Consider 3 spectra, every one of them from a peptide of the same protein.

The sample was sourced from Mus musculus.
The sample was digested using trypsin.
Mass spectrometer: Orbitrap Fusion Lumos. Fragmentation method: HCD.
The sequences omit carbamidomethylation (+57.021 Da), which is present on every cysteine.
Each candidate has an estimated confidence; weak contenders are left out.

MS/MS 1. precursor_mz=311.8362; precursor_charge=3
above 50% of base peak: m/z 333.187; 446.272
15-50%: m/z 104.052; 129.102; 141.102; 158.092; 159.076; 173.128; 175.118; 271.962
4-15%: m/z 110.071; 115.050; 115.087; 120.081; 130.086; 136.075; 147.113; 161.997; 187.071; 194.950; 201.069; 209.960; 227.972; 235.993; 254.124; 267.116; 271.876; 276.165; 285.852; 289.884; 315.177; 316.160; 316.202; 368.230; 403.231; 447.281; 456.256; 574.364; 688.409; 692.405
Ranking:
1. MNK(+114.04)LGTR	99%
Peaks accounted for: 104.052 is immonium M, 158.092 is y1-17, 159.076 is int. GT, 175.118 is y1, 276.165 is y2, 315.177 is y3-18, 316.160 is y3-17, 333.187 is y3, 446.272 is y4, 688.409 is y5

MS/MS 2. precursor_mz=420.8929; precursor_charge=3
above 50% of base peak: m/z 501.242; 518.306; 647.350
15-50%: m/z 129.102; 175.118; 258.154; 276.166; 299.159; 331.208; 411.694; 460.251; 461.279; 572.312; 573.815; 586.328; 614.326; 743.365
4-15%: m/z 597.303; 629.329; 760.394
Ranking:
1. TRENLEK(+114.04)TR	99%
Peaks accounted for: 175.118 is y1, 258.154 is b2, 276.166 is y2, 299.159 is b5-17^2, 501.242 is b4, 518.306 is y3, 586.328 is a5, 597.303 is b5-17, 614.326 is b5, 629.329 is y4-18, 647.350 is y4, 743.365 is b6

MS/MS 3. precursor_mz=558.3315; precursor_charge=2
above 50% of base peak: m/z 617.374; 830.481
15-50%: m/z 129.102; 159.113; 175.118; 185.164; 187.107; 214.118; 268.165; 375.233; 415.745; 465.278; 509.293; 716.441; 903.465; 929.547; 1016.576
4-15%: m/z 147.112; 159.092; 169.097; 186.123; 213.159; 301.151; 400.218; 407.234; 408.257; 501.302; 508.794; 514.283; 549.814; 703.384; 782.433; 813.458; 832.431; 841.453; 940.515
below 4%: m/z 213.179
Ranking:
1. VSVNVK(+114.04)TVR	99%
Peaks accounted for: 159.113 is a2, 169.097 is b2-18, 175.118 is y1, 186.123 is int. VN-28, 187.107 is b2, 214.118 is int. VN, 268.165 is b3-18, 301.151 is int. SVN, 375.233 is y3, 400.218 is b4, 407.234 is y6-17^2, 415.745 is y6^2, 465.278 is y7^2, 508.794 is y8^2, 509.293 is y8^2 isotope, 549.814 is p-17^2, 617.374 is y4, 716.441 is y5, 813.458 is y6-17, 830.481 is y6, 929.547 is y7, 1016.576 is y8

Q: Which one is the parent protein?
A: Caveolae-associated protein 1 (Cavin1, O54724).

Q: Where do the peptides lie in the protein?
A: VSVNVKTVR (119-127), TRENLEKTR (250-258), MNKLGTR (276-282).

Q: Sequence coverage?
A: Sequence coverage: 25/392 residues, 6%.